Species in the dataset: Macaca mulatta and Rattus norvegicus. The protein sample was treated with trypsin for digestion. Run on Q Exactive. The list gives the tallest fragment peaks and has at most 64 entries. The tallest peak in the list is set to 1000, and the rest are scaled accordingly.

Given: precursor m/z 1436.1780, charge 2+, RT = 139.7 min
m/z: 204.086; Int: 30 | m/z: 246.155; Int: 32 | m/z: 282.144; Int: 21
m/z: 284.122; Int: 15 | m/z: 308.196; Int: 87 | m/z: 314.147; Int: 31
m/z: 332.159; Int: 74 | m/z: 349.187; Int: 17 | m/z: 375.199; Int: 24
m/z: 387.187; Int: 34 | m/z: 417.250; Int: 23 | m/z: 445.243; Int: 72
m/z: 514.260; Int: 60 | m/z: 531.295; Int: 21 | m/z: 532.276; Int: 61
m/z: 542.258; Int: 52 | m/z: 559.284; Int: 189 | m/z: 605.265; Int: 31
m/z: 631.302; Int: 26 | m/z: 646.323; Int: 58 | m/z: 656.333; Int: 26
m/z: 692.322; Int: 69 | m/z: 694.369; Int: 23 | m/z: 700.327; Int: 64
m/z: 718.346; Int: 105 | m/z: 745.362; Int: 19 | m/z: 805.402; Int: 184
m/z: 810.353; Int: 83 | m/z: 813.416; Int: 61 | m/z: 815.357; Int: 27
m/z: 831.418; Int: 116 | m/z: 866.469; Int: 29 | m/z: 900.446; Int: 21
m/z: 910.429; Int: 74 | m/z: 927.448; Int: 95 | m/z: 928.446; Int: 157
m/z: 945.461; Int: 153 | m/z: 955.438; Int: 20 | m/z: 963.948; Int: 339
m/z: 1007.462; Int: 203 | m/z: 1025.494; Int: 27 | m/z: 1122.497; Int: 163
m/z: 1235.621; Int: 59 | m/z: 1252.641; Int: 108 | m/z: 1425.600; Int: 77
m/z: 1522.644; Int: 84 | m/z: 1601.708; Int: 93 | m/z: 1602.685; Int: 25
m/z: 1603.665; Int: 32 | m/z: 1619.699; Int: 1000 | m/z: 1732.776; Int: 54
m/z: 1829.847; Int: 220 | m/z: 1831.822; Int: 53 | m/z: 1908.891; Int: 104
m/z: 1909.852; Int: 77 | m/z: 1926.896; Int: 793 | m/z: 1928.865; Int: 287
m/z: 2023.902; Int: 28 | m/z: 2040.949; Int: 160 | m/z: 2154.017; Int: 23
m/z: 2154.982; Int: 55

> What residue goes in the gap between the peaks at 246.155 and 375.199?
Observed difference: 129.044. Matching residue: glutamate (E). Residue mass: 129.043.

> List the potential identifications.
GELSPSFLNPPLPPSTDDSDLSTEEAR, probability 0.99

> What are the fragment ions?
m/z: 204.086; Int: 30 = n/a | m/z: 246.155; Int: 32 = y2 | m/z: 282.144; Int: 21 = b3-H2O
m/z: 284.122; Int: 15 = n/a | m/z: 308.196; Int: 87 = int PPL | m/z: 314.147; Int: 31 = int PSF-H2O
m/z: 332.159; Int: 74 = int PSF | m/z: 349.187; Int: 17 = n/a | m/z: 375.199; Int: 24 = y3
m/z: 387.187; Int: 34 = b4 | m/z: 417.250; Int: 23 = n/a | m/z: 445.243; Int: 72 = int PSFL
m/z: 514.260; Int: 60 = n/a | m/z: 531.295; Int: 21 = n/a | m/z: 532.276; Int: 61 = n/a
m/z: 542.258; Int: 52 = n/a | m/z: 559.284; Int: 189 = int PSFLN | m/z: 605.265; Int: 31 = n/a
m/z: 631.302; Int: 26 = n/a | m/z: 646.323; Int: 58 = n/a | m/z: 656.333; Int: 26 = n/a
m/z: 692.322; Int: 69 = y6 | m/z: 694.369; Int: 23 = n/a | m/z: 700.327; Int: 64 = b7-H2O
m/z: 718.346; Int: 105 = b7 | m/z: 745.362; Int: 19 = n/a | m/z: 805.402; Int: 184 = y7
m/z: 810.353; Int: 83 = y15++ | m/z: 813.416; Int: 61 = b8-H2O | m/z: 815.357; Int: 27 = n/a
m/z: 831.418; Int: 116 = b8 | m/z: 866.469; Int: 29 = n/a | m/z: 900.446; Int: 21 = n/a
m/z: 910.429; Int: 74 = n/a | m/z: 927.448; Int: 95 = b9-H2O | m/z: 928.446; Int: 157 = b9-NH3
m/z: 945.461; Int: 153 = b9 | m/z: 955.438; Int: 20 = y18-NH3++ | m/z: 963.948; Int: 339 = y18++
m/z: 1007.462; Int: 203 = y9 | m/z: 1025.494; Int: 27 = b10-NH3 | m/z: 1122.497; Int: 163 = y10
m/z: 1235.621; Int: 59 = b12-NH3 | m/z: 1252.641; Int: 108 = b12 | m/z: 1425.600; Int: 77 = y13
m/z: 1522.644; Int: 84 = y14 | m/z: 1601.708; Int: 93 = y15-H2O | m/z: 1602.685; Int: 25 = y15-NH3
m/z: 1603.665; Int: 32 = n/a | m/z: 1619.699; Int: 1000 = y15 | m/z: 1732.776; Int: 54 = y16
m/z: 1829.847; Int: 220 = y17 | m/z: 1831.822; Int: 53 = n/a | m/z: 1908.891; Int: 104 = y18-H2O
m/z: 1909.852; Int: 77 = y18-NH3 | m/z: 1926.896; Int: 793 = y18 | m/z: 1928.865; Int: 287 = n/a
m/z: 2023.902; Int: 28 = y19-NH3 | m/z: 2040.949; Int: 160 = y19 | m/z: 2154.017; Int: 23 = y20
m/z: 2154.982; Int: 55 = n/a

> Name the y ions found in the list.
y2, y3, y6, y7, y9, y10, y13, y14, y15, y16, y17, y18, y19 and y20.

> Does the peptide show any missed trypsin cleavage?
The peptide contains none.

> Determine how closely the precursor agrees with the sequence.
-1.5 ppm, based on a calculated m/z of 1436.1802.